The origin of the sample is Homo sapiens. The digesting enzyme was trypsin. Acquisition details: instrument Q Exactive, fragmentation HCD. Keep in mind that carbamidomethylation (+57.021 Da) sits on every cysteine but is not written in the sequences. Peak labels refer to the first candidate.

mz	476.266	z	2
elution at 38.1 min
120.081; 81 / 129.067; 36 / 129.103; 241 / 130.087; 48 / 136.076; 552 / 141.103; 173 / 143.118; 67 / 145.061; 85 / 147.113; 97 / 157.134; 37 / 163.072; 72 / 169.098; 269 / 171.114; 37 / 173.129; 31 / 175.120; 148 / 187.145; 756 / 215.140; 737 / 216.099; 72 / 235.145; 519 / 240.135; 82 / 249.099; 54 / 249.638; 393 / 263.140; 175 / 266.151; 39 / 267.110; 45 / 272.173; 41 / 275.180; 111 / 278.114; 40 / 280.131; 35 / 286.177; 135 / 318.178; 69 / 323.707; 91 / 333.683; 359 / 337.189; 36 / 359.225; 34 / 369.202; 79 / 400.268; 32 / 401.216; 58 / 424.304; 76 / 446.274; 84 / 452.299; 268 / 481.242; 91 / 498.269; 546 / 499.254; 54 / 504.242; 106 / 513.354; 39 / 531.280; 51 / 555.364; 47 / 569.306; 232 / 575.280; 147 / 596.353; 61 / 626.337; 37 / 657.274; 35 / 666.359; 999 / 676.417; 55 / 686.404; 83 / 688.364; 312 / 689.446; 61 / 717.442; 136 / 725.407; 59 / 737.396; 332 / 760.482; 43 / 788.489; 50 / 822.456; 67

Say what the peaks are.
175.120: y1 +R, 401.216: y3 +PE, 498.269: y4 +P, 249.638: y4^2, 569.306: y5 +A, 666.359: y6 +P, 333.683: y6^2, 737.396: y7 +A, 369.202: y7^2, 215.140: b2 +TL, 286.177: b3 +A, 481.242: y4-NH3, 187.145: a2, 141.103: int(AP-CO), 169.098: int(AP), 240.135: int(APA), 266.151: int(PAP), 337.189: int(APAP)

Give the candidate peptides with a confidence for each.
TLAPAPPER - 0.99

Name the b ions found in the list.
b2 and b3.

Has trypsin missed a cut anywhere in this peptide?
None present.